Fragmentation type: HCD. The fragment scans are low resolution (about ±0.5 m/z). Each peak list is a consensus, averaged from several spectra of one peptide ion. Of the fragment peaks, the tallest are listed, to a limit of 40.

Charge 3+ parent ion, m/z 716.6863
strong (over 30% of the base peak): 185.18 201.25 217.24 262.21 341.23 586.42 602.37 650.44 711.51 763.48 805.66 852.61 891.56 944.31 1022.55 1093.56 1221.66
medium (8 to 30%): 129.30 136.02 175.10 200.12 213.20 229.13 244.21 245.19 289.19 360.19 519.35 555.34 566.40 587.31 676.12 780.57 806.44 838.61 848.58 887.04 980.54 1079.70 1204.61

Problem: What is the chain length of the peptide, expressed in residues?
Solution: Number of residues: 18.

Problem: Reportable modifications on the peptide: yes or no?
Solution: No, nothing to report.

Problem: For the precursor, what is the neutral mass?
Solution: Subtract 1.00728 from the m/z and multiply the result by 3: 2147.037 Da.

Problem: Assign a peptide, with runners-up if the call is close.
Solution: {"FNNYGMASALVQHEWRPK": "very strong, 99%"}

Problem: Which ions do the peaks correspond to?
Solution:
ion	m/z
y2 +PK	244.21
y4 +WR	586.42
y6 +HE	852.61
y7 +Q	980.54
y8 +V	1079.70
y11(2+) +SAL	676.12
y12(2+) +A	711.51
y14(2+) +GM	805.66
y15(2+) +Y	887.04
y16(2+) +N	944.31
b2 +FN	262.21
imm(Y)	136.02

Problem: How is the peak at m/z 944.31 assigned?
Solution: The peak at m/z 944.31 comes from y16(2+), that is, the last 16 residues (NYGMASALVQHEWRPK), charge 2+.